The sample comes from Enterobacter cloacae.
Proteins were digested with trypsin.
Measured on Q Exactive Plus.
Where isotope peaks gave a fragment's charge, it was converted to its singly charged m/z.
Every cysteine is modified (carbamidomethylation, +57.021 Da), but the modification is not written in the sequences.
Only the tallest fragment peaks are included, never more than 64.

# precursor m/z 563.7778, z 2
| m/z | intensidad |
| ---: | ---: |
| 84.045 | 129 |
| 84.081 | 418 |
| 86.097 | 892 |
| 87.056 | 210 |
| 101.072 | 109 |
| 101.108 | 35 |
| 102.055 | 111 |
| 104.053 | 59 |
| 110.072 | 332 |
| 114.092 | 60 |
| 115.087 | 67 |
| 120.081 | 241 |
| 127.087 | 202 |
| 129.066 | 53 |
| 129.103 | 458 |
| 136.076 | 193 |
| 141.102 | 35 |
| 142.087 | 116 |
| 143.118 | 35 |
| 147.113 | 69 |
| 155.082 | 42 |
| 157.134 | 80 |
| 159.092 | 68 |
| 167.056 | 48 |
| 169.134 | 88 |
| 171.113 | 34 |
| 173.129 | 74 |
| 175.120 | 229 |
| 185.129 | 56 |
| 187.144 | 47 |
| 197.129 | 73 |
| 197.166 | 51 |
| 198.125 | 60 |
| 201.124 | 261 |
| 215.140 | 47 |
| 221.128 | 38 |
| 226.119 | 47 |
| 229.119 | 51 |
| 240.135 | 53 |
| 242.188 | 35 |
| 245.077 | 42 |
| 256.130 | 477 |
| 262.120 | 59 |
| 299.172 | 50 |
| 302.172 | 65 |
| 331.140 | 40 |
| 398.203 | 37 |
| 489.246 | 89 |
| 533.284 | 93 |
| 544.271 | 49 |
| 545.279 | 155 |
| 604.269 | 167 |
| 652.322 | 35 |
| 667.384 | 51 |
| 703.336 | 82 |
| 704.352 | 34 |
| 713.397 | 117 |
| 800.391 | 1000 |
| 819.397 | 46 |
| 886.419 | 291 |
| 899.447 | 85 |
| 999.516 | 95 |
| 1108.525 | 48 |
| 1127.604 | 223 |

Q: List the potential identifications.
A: (fo)-LNAPVDEQGR [85%]; else another sequence or form [15%]

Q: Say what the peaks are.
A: 175.120 = y1 | 489.246 = y4 | 604.269 = y5 | 703.336 = y6 | 800.391 = y7 | 142.087 = b1 | 256.130 = b2 | 114.092 = a1 | 299.172 = a3 | 84.045 = immonium E-H2O | 86.097 = immonium L/I | 87.056 = immonium N | 101.072 = immonium Q | 102.055 = immonium E

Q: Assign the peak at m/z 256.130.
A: m/z: 256.130 | Ion: b2 | Description: the first 2 residues (LN), charge 1+

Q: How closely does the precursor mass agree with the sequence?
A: From the calculated m/z, 563.7780, an error of -0.4 ppm follows.